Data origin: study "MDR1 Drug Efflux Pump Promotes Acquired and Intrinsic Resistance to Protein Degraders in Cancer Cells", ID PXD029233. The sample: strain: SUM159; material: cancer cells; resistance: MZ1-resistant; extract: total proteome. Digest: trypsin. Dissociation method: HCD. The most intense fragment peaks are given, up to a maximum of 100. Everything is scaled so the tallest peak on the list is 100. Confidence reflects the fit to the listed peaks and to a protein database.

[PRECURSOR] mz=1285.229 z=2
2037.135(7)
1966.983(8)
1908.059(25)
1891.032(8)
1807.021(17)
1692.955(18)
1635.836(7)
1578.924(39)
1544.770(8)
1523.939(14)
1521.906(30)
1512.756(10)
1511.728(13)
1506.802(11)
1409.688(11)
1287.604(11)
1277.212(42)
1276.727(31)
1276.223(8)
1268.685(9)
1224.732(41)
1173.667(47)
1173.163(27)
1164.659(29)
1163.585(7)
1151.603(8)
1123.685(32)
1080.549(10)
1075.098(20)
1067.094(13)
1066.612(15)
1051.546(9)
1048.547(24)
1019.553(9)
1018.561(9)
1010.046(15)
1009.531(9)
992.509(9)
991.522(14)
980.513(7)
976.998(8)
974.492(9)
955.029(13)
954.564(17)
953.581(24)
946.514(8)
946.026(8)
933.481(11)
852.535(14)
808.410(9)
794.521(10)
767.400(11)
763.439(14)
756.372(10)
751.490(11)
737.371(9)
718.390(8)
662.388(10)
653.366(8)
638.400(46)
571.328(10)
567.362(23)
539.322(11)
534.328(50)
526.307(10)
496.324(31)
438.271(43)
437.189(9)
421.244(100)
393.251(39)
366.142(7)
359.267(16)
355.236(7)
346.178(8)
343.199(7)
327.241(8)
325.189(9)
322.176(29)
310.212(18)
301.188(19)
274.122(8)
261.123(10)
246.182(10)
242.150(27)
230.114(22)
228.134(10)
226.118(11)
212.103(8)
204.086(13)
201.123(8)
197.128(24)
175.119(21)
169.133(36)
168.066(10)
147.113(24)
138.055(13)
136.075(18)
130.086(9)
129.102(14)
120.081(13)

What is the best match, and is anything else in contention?
(pyro)-QIPVLQTNNGPSLTGLTTIAAHLVK - high

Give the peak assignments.
421.244 -> b_4; 534.328 -> b_5; 1173.667 -> y_23^2+ iso1; 638.400 -> y_6; 438.271 -> PVLQ internal; 1224.732 -> y_12; 393.251 -> a_4; 1578.924 -> y_16; 1123.685 -> y_11; 496.324 -> y_4; 1521.906 -> y_15; 1164.659 -> y_23-NH3^2+; 322.176 -> b_3; 1173.163 -> y_23^2+; 242.150 -> LQ internal; 1908.059 -> y_19; 1048.547 -> b_10; 197.128 -> a_2; 147.113 -> y_1; 953.581 -> y_9; 567.362 -> y_5; 230.114 -> QT internal; 1075.098 -> y_21^2+; 310.212 -> IPV internal; 1692.955 -> y_17; 1807.021 -> y_18; 359.267 -> y_3; 1010.046 -> y_20-NH3^2+; 129.102 -> y_1-H2O; 852.535 -> y_8; 991.522 -> b_9; 763.439 -> b_7; 539.322 -> PVLQT internal; 751.490 -> y_7; 246.182 -> y_2; 662.388 -> b_6; 325.189 -> LQT-H2O internal; 1018.561 -> y_20^2+; 974.492 -> b_9-NH3; 130.086 -> y_1-NH3; 1276.223 -> p-H2O^2+; 1891.032 -> y_19-NH3; 201.123 -> SL internal; 946.026 -> y_19-NH3^2+; 653.366 -> PVLQTN internal; 212.103 -> QT-H2O internal; 343.199 -> LQT internal

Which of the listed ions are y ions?
y1, y2, y3, y4, y5, y6, y7, y8, y9, y11, y12, y15, y16, y17, y18, y19, y20, y21 and y23.

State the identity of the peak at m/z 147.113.
Identity of m/z 147.113: y_1 - the last residue (K), charge 1+.

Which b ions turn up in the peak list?
b3, b4, b5, b6, b7, b9 and b10.

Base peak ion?
The peak at m/z 421.244 comes from b_4, that is, the first 4 residues (QIPV), charge 1+.